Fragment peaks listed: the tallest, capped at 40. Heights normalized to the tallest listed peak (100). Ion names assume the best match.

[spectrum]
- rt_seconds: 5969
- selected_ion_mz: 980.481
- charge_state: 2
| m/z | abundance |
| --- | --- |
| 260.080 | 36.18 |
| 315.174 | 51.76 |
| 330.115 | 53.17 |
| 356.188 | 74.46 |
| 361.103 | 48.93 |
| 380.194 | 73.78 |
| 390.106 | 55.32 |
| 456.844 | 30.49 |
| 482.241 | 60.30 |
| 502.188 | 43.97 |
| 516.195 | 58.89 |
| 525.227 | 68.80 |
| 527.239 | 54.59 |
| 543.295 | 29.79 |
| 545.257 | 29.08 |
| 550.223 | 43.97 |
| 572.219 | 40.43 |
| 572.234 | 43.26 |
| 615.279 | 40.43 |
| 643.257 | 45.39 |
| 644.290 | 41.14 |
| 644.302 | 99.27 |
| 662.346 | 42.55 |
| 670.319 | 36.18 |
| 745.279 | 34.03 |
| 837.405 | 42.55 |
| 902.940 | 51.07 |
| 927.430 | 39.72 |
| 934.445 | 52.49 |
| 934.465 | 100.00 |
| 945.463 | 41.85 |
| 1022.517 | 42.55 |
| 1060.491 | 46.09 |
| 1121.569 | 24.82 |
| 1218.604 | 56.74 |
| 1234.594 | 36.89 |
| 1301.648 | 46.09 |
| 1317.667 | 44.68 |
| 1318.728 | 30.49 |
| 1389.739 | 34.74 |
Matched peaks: 330.12 b3; 356.19 internal AVNA; 550.22 y4; 572.23 b5; 615.28 a6; 643.26 b6; 927.43 b9; 934.47 y8; 1121.57 b11-H2O; 1218.60 y11; 1317.67 y12
Candidate: (pyro)-QM(ox)AEIAVNAVLTVADMER [highly likely]
PTMs: cyclisation to pyroglutamate on the N-terminus and oxidation on M2
Monoisotopic mass: 1958.9441 Da
Matched intensity: 29%
Cleavages seen: 7 of 17
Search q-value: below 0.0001
From protein: T-complex protein 1 subunit epsilon (CCT5, P48643)
Protein positions: 184-201
Residues the ladder does not order: Q1-A3, E4-I5, N8-A9, L11-A14, D15-R18

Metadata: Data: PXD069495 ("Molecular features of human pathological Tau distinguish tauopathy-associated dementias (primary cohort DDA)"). In terms of species, the sample is from Homo sapiens. Recorded for this sample: material: cerebral cortex; clinical group: Alzheimer disease; extract: sarkosyl-insoluble fraction. Proteins were subjected to digestion with trypsin. The data come from timsTOF Pro.